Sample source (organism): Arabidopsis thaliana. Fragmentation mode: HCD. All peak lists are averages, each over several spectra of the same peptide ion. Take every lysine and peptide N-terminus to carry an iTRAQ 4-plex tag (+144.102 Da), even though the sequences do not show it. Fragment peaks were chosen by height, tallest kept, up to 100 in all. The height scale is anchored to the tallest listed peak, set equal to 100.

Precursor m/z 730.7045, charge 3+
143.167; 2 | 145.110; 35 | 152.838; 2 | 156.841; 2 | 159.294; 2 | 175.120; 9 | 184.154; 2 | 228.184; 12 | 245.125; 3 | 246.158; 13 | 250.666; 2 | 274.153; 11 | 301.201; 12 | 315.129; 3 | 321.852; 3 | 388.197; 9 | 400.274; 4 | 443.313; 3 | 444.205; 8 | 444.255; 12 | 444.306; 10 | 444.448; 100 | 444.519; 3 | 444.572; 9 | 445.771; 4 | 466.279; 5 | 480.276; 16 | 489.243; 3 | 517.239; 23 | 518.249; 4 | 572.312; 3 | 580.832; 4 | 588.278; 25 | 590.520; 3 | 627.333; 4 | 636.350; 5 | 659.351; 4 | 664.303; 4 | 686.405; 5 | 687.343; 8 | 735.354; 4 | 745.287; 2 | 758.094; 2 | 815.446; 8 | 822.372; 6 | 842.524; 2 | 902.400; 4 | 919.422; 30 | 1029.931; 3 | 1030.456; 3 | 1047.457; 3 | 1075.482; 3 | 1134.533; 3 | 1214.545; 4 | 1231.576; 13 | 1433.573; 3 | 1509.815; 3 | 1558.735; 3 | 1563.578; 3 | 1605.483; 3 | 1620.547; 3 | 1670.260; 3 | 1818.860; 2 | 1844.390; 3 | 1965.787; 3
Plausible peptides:
* EGGEAVKPSQPSANSSNSR [confident, 99%]
Modified residues: only the fixed ones | Molecular formula: C83[13C]6H148N28[15N]2O34 | Calculated monoisotopic mass: 2189.0916 Da | Bonds covered: 13 of 18 | Protein's organism: Arabidopsis thaliana
Peak assignments: 145.11 -> whole tag; 919.42 -> y9; 588.28 -> b5; 517.24 -> b4; 480.28 -> b7^2; 1231.58 -> y12; 246.16 -> a1; 274.15 -> b1; 175.12 -> y1; 388.20 -> b3; 687.34 -> b6; 822.37 -> y8; 636.35 -> b10^2; 518.25 -> b4 iso1; 659.35 -> a6; 627.33 -> b10-H2O^2; 902.40 -> y9-NH3; 1214.55 -> y12-NH3; 735.35 -> y7; 664.30 -> y6; 489.24 -> a4; 572.31 -> b9^2; 443.31 -> int AVK; 1030.46 -> y10-NH3; 1134.53 -> y11; 315.13 -> int GGEA; 245.13 -> y2-NH3